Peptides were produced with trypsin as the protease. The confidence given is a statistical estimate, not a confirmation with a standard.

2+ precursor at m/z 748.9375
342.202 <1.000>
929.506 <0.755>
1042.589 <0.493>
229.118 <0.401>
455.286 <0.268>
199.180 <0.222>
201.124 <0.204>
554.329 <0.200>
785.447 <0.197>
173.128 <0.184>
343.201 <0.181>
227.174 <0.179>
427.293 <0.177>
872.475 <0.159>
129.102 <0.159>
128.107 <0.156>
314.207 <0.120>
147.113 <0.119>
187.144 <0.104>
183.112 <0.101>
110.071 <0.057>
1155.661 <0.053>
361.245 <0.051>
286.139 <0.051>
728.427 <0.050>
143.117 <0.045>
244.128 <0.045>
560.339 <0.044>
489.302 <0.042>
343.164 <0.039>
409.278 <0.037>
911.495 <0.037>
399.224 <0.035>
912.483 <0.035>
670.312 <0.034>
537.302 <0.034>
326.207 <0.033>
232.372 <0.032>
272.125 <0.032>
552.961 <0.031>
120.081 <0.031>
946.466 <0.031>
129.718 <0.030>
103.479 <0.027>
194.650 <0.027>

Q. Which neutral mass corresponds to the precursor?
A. Taking the proton mass 1.00728 off the m/z and then multiplying by 2 gives 1495.860 Da.

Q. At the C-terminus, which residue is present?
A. Lysine, symbol K.

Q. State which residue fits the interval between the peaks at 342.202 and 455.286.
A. Gap of 113.084 observed, consistent with residue mass 113.084 for leucine or isoleucine (L/I).

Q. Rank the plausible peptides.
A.
* LDIIIGSGPAAQTIK [high, 99%]

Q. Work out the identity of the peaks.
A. y1 (147.113) | y3 (361.245) | y4 (489.302) | y5 (560.339) | y7 (728.427) | y8 (785.447) | y9 (872.475) | y10 (929.506) | y11 (1042.589) | y12 (1155.661) | b2 (229.118) | b3 (342.202) | b4 (455.286) | y1-18 (129.102) | y10-18 (911.495) | y10-17 (912.483) | a2 (201.124) | a3 (314.207) | a4 (427.293) | int(II-28) (199.180) | int(II) (227.174)

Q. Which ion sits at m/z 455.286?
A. At m/z 455.286: b4, corresponding to the first 4 residues (LDII), charge 1+.

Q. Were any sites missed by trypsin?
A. Count: 0.